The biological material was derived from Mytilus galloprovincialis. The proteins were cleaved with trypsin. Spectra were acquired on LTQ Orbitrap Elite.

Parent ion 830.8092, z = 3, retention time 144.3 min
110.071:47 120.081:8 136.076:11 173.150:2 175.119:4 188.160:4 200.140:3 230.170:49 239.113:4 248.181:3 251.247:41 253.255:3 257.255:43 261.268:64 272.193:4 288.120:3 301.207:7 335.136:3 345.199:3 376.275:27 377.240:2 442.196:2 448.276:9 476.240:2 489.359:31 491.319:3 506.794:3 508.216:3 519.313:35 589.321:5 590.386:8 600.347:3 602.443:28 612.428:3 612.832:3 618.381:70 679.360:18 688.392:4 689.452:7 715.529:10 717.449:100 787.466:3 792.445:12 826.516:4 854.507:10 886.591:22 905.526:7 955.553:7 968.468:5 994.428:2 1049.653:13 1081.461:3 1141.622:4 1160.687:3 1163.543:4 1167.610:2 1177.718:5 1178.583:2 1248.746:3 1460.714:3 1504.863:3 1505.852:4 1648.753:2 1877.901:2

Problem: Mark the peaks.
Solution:
- y1 +K(+229.16), 376.28
- y2 +L, 489.36
- y3 +I, 602.44
- y4 +I, 715.53
- y6 +GN, 886.59
- y7 +Y, 1049.65
- y8 +Q, 1177.72
- y9 +A, 1248.75
- b1 +(+229.16)-A, 301.21
- b2 +F, 448.28
- b3 +A, 519.31
- b4 +V, 618.38
- b5 +V, 717.45
- b6 +H, 854.51
- b7 +T, 955.55
- b8++ +G, 506.79
- b9 +E, 1141.62
- y8-NH3, 1160.69
- b10-H2O++, 612.83
- a3, 491.32
- a4, 590.39
- a5, 689.45
- a6, 826.52
- int HT, 239.11
- int TGE, 288.12
- int YGN, 335.14
- immonium H, 110.07
- immonium F, 120.08
- immonium Y, 136.08
- tag ion, 230.17

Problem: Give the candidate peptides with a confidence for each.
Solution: (+229.16)-AFAVVHTGETAQYGNIILK(+229.16)
Assignment confidence: confident

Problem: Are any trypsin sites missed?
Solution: It has none.